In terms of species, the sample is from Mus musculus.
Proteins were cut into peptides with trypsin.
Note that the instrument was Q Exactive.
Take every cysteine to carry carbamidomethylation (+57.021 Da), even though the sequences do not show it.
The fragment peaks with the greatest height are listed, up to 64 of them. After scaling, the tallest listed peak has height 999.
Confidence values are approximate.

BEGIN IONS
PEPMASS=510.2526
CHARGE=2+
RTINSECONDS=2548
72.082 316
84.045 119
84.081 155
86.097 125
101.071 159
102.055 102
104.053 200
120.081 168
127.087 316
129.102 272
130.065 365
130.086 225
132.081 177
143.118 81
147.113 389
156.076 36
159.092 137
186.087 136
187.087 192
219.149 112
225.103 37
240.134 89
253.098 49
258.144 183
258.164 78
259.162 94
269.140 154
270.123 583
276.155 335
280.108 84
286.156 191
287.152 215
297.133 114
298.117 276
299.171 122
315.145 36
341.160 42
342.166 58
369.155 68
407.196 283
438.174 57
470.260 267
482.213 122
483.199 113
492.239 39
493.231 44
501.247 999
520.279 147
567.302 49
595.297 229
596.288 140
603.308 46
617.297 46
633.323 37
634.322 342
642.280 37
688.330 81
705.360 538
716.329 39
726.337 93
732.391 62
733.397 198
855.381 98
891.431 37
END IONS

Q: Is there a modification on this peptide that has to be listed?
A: The answer is no.

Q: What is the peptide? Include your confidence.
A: QWANLMEK
Confidence in the match: 99%

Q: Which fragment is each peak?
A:
E-18 immonium 84.045
K-17 immonium 84.081
L/I immonium 86.097
a1 101.071
E immonium 102.055
M immonium 104.053
y1-18 129.102
y1-17 130.086
y1 147.113
W immonium 159.092
int AN 186.087
y2-18 258.144
y2 276.155
a2 287.152
b2-18 297.133
b2-17 298.117
int ANL 299.171
b2 315.145
b3-17 369.155
y3 407.196
b4-18 482.213
b4-17 483.199
precursor-18^2 501.247
y4 520.279
b5-18 595.297
b5-17 596.288
y5-17 617.297
y5 634.322
y6-17 688.330
y6 705.360
b6-18 726.337
b7-18 855.381
y7 891.431